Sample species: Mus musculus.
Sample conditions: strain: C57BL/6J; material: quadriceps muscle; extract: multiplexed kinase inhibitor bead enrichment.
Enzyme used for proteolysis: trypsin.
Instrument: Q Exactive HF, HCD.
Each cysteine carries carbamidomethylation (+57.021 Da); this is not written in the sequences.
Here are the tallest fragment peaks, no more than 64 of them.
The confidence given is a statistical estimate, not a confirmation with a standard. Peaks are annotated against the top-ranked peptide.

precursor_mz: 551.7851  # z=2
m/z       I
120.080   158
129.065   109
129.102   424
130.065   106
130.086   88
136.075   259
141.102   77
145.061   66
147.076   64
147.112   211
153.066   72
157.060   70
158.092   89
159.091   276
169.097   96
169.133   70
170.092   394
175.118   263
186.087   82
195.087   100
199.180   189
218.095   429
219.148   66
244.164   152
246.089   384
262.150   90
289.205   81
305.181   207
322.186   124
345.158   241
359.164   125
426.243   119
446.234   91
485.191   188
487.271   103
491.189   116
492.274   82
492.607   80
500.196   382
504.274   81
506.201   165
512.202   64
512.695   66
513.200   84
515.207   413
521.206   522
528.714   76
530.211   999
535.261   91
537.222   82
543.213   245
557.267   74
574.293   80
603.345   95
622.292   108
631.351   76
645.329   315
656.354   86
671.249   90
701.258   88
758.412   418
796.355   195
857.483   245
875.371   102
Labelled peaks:
y(1): 147.112
y(4): 446.234
y(5): 574.293
y(6): 645.329
y(7): 758.412
y(8): 857.483
b(2): 246.089
b(3): 345.158
y(1)-H2O: 129.102
y(1)-NH3: 130.086
y(5)-NH3: 557.267
a(2): 218.095
First choice: NMVLAQNNAK (99%)
PTMs: none
Molecular formula: C45H79N15O15S
Theoretical neutral mass: 1101.5601 Da
Precursor mass error: -4.0 ppm
Explained intensity: 27%
Bonds covered: 6 of 9
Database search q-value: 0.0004
Species: Mus musculus